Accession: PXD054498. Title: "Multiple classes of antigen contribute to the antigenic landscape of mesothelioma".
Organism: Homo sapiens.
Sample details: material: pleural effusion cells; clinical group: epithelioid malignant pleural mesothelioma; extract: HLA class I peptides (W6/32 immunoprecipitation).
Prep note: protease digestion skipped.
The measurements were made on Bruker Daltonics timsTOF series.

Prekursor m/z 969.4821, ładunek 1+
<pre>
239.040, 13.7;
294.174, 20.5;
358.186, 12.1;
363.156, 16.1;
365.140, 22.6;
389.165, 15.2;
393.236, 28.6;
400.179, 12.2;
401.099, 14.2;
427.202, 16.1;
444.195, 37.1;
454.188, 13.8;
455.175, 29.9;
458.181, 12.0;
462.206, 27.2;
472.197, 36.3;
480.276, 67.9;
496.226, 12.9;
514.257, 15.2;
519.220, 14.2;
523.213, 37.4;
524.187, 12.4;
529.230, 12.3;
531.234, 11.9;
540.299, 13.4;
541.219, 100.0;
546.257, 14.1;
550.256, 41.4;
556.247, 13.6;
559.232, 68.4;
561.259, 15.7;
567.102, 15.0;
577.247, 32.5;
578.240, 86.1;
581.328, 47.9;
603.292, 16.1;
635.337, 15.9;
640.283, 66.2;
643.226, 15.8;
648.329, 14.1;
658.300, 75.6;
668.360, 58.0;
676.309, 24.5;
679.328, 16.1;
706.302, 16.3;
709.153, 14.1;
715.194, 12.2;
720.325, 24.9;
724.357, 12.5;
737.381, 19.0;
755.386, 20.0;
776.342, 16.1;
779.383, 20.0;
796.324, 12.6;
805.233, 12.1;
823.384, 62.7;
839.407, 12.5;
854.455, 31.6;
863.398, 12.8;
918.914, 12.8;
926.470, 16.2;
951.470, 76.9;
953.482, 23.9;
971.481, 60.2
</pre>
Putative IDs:
- DVSSTSVFK (secure, 99%)
Elemental formula: C42H68N10O16
Theoretical neutral mass: 968.4815 Da
Precursor mass error: -6.9 ppm
Matched intensity: 39%
Protein match: Protein Niban 2 (NIBAN2, Q96TA1)
Organism: Homo sapiens
Stretches of unproven order: none
Peak assignments: y2 (294.17), y3 (393.24), y4 (480.28), y5 (581.33), y6 (668.36), y7 (755.39), y8 (854.46), b4 (389.17), b6 (577.25), b7 (676.31), b8 (823.38), y7-H2O (737.38), b5-H2O (472.20), b6-H2O (559.23), b7-H2O (658.30), precursor-H2O (951.47)